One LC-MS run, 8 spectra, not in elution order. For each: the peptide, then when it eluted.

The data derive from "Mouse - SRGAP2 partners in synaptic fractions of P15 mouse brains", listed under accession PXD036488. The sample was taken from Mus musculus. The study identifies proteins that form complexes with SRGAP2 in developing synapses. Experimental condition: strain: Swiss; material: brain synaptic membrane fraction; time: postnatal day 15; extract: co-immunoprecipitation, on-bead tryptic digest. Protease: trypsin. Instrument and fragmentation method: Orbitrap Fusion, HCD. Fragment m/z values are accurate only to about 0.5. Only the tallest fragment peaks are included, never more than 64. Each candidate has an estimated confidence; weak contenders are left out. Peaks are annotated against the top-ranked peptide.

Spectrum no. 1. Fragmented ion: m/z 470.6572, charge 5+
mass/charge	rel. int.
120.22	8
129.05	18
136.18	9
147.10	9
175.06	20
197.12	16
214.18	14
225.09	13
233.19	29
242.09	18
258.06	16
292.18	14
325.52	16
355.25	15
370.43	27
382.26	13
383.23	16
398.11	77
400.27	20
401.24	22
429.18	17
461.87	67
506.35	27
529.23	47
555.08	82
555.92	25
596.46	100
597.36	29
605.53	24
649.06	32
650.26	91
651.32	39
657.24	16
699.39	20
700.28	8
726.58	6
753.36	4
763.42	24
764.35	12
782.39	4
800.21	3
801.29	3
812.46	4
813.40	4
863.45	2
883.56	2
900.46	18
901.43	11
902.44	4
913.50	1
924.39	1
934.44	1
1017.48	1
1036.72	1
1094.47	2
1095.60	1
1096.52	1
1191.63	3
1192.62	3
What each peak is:
y1 +R 175.06
y5 650.26
y6 +L 763.42
y7 +H 900.46
y9 +GH 1094.47
y10 +P 1191.63
y10^2 596.46
y10^3 398.11
y12^2 +FI 726.58
b4 400.27
b5 +E 529.23
b6 +Q 657.24
y7-NH3 883.56
b4-NH3 383.23
b7-NH3 753.36
y6^2 or b4-H2O 382.26
y5 M+1 651.32
y6 M+1 764.35
y7 M+1 901.43
y10 M+1 1192.62
Proposed peptides:
1) QGTLEQLQFIPGHHLPQHLR, 0.99
RT: 42.5 min

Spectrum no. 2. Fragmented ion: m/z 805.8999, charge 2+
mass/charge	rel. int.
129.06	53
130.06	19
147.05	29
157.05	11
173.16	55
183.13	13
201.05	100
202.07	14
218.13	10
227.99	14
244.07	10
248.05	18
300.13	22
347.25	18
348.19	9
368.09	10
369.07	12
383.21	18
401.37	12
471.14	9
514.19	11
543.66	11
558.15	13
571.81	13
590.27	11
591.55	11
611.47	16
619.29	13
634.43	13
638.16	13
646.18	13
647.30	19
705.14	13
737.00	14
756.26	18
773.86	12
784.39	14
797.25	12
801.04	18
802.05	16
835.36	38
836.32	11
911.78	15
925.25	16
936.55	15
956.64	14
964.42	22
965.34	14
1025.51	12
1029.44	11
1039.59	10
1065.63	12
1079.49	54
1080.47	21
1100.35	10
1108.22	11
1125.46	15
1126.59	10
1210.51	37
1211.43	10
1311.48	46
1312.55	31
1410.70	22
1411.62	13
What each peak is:
y1 +K 147.05
y2 +T 248.05
y3 +V 347.25
y8 835.36
y10 +DE 1079.49
y11 +M 1210.51
y12 +T 1311.48
y13 +V 1410.70
b2 +TV 201.05
b3 +V 300.13
y1-H2O 129.06
b2-H2O 183.13
b4-H2O 383.21
b5-H2O 514.19
a2 173.16
a6 619.29
b6 or y6 647.30
y9 or b9 964.42
y8 M+1 836.32
y10 M+1 1080.47
y11 M+1 1211.43
y12 M+1 1312.55
y13 M+1 1411.62
Proposed peptides:
1) TVVTMDESTSNVVTK, 0.99
RT: 31.3 min

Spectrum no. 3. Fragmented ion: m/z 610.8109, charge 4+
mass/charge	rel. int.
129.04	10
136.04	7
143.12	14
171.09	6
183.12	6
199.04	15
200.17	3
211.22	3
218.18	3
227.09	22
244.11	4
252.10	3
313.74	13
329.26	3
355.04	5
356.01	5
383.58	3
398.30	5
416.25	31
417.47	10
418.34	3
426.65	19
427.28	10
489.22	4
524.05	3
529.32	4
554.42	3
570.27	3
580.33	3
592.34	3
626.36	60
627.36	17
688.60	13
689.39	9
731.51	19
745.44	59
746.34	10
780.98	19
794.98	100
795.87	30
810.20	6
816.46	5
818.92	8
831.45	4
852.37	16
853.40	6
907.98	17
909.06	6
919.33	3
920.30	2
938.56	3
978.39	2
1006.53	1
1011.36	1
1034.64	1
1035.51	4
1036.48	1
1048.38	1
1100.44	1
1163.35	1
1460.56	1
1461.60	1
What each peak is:
y2 +AK 218.18
y4 +PT 416.25
y5 +L 529.32
y6 +P 626.36
y6^2 313.74
y8 +PE 852.37
y15^2 818.92
b5 489.22
b9 919.33
b10 +E 1048.38
b11 +D 1163.35
b14^2 +RGL 745.44
b15^2 +V 794.98
b17^2 +PE 907.98
y1-H2O 129.04
y4-H2O 398.30
y12^3 or y8^2 426.65
y6 M+1 627.36
y8 M+1 853.40
Proposed peptides:
1) KGSSEESVDEDRGLVPEPLPTAK, 0.99
RT: 34.7 min

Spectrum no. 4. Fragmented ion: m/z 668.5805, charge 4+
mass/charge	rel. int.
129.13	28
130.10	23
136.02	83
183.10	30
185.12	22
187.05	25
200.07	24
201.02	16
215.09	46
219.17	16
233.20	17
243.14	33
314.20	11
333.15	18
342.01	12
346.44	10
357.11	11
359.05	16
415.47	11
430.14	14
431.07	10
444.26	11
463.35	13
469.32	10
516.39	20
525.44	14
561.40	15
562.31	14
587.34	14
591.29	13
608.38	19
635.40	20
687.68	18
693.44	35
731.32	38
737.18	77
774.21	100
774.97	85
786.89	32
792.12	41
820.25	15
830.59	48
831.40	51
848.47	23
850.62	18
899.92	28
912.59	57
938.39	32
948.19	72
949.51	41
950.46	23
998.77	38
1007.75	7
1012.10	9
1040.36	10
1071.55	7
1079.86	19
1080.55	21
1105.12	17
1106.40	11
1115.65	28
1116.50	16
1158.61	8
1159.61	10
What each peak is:
y2 +WK 333.15
y8 1159.61
y11^2 +GML 731.32
y12^2 +S 774.21
y14^2 +YL 912.59
y15^2 +A 948.19
y16^2 +T 998.77
y18^2 +AY 1115.65
y19^3 +Q 786.89
b2 +LE 243.14
b3 +A 314.20
b8 848.47
y1-H2O 129.13
y3-H2O 444.26
a2 215.09
y13^2 or b8-NH3 831.40
imm. Y 136.02
Proposed peptides:
1) LEAQAYTAYLSGMLRFEHQEWK, 0.99
RT: 81.6 min

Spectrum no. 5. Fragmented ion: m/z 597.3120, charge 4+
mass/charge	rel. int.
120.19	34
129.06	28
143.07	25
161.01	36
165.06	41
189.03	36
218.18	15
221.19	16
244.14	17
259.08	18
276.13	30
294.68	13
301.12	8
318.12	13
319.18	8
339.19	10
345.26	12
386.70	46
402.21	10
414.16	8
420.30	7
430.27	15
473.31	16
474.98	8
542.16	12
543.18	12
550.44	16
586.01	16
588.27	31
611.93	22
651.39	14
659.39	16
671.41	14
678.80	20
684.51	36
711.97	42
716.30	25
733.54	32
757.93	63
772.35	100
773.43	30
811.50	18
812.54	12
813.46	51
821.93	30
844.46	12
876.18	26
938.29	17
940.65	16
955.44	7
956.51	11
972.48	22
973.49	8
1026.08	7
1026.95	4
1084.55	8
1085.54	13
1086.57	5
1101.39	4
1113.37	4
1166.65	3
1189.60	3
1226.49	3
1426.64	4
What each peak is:
y2 +PK 244.14
y3 +T 345.26
y5 +KD 588.27
y5^2 294.68
y7 +PS 772.35
y7^2 386.70
y9 +AL 956.51
y10 +Q 1084.55
y13^2 +PLK 711.97
y13^3 474.98
y15^2 +QA 811.50
y16^2 +E 876.18
y17^2 +E 940.65
y19^2 +GN 1026.08
y19^3 684.51
y20^3 +F 733.54
b2 +ST 189.03
b13^2 716.30
y1-H2O 129.06
b3-H2O 318.12
a2 161.01
imm. F 120.19
y7 M+1 773.43
Proposed peptides:
1) STFGNEEQAPLKQALPSKDTPK, 0.99
RT: 27.1 min

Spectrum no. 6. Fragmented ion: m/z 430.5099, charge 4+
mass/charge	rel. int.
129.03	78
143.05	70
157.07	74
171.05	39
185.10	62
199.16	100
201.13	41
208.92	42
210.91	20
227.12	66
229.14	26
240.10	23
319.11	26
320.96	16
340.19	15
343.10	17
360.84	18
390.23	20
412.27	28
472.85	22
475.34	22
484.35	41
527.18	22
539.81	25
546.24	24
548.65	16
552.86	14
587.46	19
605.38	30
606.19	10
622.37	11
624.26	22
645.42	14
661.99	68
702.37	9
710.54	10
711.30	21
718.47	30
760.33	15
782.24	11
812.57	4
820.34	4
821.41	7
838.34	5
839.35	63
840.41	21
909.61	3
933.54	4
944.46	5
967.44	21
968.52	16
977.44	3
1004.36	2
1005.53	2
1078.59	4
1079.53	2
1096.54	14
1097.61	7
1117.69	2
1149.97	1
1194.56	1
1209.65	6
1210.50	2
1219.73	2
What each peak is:
y3 +TAK 319.11
y4 +A 390.23
y5 +H 527.18
y6 +P 624.26
y7 +S 711.30
y8 +A 782.24
y9 +G 839.35
y10 +K 967.44
y10^2 484.35
y11 +E 1096.54
y12 +L 1209.65
y13^2 +L 661.99
y14^2 +L 718.47
b2 +VA 171.05
b4^2 +LL 199.16
y1-H2O 129.03
y9-H2O 821.41
y10-H2O^2 475.34
a2 143.05
y11^2 or b11^2 548.65
y12^2 or b6-H2O 605.38
y9 M+1 840.41
y10 M+1 968.52
y11 M+1 1097.61
y12 M+1 1210.50
Proposed peptides:
1) VALLLLEKGASPHATAK, 0.99
RT: 30.5 min

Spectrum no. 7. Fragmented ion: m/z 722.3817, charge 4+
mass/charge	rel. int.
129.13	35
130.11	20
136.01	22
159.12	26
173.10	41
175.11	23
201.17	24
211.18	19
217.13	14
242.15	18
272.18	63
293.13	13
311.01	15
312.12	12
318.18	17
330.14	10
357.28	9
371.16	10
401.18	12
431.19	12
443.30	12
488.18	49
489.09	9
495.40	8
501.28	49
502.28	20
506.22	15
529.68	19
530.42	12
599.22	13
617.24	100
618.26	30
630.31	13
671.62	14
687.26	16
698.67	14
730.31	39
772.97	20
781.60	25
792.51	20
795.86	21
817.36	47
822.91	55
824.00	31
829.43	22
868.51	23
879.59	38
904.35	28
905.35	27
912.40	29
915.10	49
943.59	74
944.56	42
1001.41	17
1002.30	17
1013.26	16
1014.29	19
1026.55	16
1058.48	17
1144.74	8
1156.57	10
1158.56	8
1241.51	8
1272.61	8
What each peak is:
y1 +R 175.11
y2 +P 272.18
y3 +E 401.18
y3^2 201.17
y4 +S 488.18
y5 +E 617.24
y6 +I 730.31
y7 +S 817.36
y8 +S 904.35
y9 +P 1001.41
y9^2 501.28
y10 +G 1058.48
y10^2 529.68
y22^3 795.86
b14^2 822.91
b15^2 +L 879.59
b16^2 +A 915.10
b17^2 +G 943.59
y5-H2O 599.22
b19-H2O^2 1026.55
a2 217.13
imm. Y 136.01
y4 M+1 489.09
y5 M+1 618.26
Proposed peptides:
1) IMKEILGSPQRLYDLAGPSSIESEPR, 0.99
RT: 64.5 min

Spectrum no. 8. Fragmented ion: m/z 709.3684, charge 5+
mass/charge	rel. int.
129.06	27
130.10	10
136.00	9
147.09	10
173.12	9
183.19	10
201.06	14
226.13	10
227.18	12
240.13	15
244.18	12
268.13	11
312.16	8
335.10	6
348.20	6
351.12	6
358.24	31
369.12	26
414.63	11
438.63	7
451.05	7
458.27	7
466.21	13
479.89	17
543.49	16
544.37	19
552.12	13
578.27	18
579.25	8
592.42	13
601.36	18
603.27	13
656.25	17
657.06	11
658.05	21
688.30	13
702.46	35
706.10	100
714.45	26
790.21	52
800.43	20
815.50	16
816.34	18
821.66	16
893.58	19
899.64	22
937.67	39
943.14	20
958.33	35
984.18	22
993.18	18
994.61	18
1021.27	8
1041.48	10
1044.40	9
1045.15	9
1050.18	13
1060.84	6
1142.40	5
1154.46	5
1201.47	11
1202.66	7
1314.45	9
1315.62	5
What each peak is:
y1 +K 147.09
y3 +ST 335.10
y4 +M 466.21
y5 +H 603.27
y9 958.33
y9^2 479.89
y11 +DK 1201.47
y11^2 601.36
y12^2 +L 658.05
y13^2 +L 714.45
y15^2 +TL 821.66
y19^2 1044.40
y26^3 937.67
y1-H2O 129.06
b3-NH3 268.13
b4-NH3 369.12
b6-H2O 578.27
b19-H2O^2 993.18
a4 or b7-H2O^2 358.24
y11 M+1 1202.66
Proposed peptides:
1) QGVTPLHLASQEGHTDMVTLLLDKGANIHMSTK, 0.99
RT: 66.4 min